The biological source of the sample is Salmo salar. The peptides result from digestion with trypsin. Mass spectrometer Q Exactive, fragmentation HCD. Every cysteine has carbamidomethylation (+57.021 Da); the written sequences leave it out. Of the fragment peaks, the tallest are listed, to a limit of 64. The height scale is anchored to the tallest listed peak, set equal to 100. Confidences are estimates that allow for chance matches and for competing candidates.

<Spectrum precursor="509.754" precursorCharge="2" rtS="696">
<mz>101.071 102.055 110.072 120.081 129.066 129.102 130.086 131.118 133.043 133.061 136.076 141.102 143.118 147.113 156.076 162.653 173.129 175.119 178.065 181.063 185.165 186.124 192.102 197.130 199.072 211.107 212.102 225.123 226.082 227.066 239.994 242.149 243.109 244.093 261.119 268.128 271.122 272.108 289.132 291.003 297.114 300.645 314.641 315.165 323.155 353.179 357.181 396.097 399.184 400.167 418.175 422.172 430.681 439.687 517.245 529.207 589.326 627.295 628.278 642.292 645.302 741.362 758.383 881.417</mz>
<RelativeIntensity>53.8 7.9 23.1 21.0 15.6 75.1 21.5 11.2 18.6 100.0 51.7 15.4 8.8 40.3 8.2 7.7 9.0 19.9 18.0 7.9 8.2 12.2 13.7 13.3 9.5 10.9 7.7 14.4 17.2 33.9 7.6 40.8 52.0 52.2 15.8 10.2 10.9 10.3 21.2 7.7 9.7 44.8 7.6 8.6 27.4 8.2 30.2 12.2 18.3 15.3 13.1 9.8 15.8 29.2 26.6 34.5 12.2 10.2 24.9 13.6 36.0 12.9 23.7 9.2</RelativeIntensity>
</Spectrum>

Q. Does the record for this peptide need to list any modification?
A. No, none to report.

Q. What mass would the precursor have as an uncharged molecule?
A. 1017.493 Da = 2 × (m/z − 1.00728).

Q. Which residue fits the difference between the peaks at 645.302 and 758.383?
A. Observed difference: 113.081. Matching residue: leucine or isoleucine (L/I). Residue mass: 113.084.

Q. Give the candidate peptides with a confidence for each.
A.
1. CKEVQLQN [99%]

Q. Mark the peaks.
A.
133.061	y(1)
101.071	imm. Q
244.093	y(2)-NH3
243.109	y(2)-H2O
645.302	b(5)
323.155	b(5)^2
517.245	b(4)
628.278	b(5)-NH3
758.383	b(6)
289.132	b(2)
133.043	a(1)
261.119	y(2)
400.167	b(3)-H2O
418.175	b(3)
741.362	b(6)-NH3
271.122	b(2)-H2O
272.108	b(2)-NH3
627.295	b(5)-H2O
102.055	imm. E
314.641	b(5)-NH3^2

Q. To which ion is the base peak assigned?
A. At m/z 133.061: y(1), corresponding to the last residue (N), charge 1+.

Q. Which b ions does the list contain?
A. b2, b3, b4, b5 and b6.

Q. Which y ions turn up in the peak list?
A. y1 and y2.